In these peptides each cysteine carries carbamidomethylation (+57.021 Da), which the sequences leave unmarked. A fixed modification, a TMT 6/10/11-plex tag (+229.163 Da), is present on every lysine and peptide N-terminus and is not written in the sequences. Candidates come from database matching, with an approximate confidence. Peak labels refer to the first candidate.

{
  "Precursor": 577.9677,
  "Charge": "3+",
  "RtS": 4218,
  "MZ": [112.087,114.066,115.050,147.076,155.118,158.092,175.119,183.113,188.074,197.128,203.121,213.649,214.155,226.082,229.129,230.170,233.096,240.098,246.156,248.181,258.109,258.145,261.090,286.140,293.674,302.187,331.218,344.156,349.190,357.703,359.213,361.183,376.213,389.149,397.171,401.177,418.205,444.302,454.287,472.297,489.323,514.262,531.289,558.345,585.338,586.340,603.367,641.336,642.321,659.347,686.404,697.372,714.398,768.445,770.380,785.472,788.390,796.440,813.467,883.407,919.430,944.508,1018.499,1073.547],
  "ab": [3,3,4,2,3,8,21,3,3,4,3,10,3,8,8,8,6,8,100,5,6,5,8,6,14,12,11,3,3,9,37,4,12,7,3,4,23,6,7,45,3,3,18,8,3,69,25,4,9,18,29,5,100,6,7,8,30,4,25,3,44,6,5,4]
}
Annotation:
175.119,y1
246.156,y2
361.183,y3
418.205,y4
531.289,y5
659.347,y6
788.390,y7
919.430,y8
1018.499,y9
359.213,b1
472.297,b2
586.340,b3
714.398,b4
813.467,b5
944.508,b6
1073.547,b7
158.092,y1-NH3
229.129,y2-NH3
344.156,y3-NH3
401.177,y4-NH3
514.262,y5-NH3
641.336,y6-H2O
642.321,y6-NH3
770.380,y7-H2O
454.287,b2-H2O
697.372,b4-NH3
796.440,b5-NH3
331.218,a1
444.302,a2
558.345,a3
686.404,a4
785.472,a5
233.096,int(ME-CO)
240.098,int(EQ-H2O)
258.109,int(EQ)
261.090,int(ME)
286.140,int(LGD)
389.149,int(MEQ)
112.087,imm(R-NH3)
230.170,cleaved tag
Sequence: ELNQVMEQLGDAR
Confidence: high
PTMs: only the fixed ones
Calculated monoisotopic mass: 1730.8824 Da
Error: -0.7 ppm
Explained intensity: 83%
Bond coverage: 12 of 12
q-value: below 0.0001
Source protein: Structural maintenance of chromosomes protein 1A (SMC1A, Q14683)
Location: 476-488
Species: Homo sapiens
Order taken from the database: none

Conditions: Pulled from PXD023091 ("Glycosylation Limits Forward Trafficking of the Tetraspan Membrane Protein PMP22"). The sample derives from Homo sapiens. Experimental condition: strain: HEK293; material: cell lysate; treatment: anti-myc co-immunoprecipitation (PMP22 bait); extract: anti-myc immunoprecipitate; method: TMT 6-plex, MudPIT LC-MS/MS. Protease used: trypsin. Precursor fragmentation: HCD.